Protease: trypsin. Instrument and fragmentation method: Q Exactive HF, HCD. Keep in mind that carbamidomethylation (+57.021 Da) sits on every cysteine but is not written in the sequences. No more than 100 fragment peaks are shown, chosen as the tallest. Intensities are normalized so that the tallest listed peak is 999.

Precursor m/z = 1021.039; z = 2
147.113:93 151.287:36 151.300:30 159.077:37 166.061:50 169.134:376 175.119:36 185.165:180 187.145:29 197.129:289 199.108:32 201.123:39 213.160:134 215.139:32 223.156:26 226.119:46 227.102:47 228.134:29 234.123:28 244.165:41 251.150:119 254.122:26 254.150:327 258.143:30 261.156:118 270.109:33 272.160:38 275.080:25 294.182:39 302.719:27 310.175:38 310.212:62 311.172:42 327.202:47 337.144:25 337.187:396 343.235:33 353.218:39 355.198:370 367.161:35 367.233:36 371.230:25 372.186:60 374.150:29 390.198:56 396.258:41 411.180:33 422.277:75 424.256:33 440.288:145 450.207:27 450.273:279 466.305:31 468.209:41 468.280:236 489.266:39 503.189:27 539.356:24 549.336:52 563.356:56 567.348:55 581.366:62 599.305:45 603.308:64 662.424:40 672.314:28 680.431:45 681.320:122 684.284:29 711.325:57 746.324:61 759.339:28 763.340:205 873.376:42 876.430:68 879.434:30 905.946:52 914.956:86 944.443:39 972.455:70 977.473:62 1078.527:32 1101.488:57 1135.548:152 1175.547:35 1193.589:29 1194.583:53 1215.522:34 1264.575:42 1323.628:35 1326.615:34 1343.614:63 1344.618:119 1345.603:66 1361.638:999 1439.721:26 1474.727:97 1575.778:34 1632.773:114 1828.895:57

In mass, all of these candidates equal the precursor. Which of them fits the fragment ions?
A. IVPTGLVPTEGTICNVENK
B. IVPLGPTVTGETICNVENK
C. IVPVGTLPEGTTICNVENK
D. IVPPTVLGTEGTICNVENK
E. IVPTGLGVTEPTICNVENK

C

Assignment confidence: almost certain
Explained peaks:
1361.638,y12
169.134,internal VP-CO
355.198,internal PVGT
254.150,internal PVG
197.129,internal VP
468.280,internal PVGTL
763.340,y6
185.165,a2
1135.548,y10
213.160,b2
681.320,y12^2
1344.618,y12-NH3
261.156,y2
1632.773,y15
1474.727,y13
147.113,y1
914.956,y17^2
876.430,y7
603.308,y5
1343.614,y12-H2O
977.473,y8
310.212,b3
746.324,y6-NH3
372.186,y3-H2O
1828.895,y17
390.198,y3
567.348,b6
905.946,y17-H2O^2
549.336,b6-H2O
227.102,internal PE
599.305,internal PEGTTI
680.431,b7
1264.575,y11
662.424,b7-H2O
489.266,y4
353.218,internal VPVG
272.160,internal GTL
159.077,internal GT
1575.778,y14
1078.527,y9
199.108,internal PE-CO
215.139,internal TL
466.305,b5
258.143,internal VGT
187.145,internal TL-CO
374.150,internal CNV
672.314,y12-H2O^2
503.189,internal CNVE
275.080,internal CN
371.230,internal VGTL
539.356,a6